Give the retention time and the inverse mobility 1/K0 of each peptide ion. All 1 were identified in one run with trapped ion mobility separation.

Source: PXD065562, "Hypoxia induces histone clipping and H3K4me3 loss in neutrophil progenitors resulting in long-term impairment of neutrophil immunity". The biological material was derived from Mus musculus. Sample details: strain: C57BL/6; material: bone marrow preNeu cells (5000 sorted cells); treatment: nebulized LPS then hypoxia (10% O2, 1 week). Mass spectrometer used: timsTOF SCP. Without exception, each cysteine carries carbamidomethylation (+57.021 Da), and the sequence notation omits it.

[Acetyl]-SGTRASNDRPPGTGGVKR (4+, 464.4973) RT 11.7 min; 1/K0 = 0.815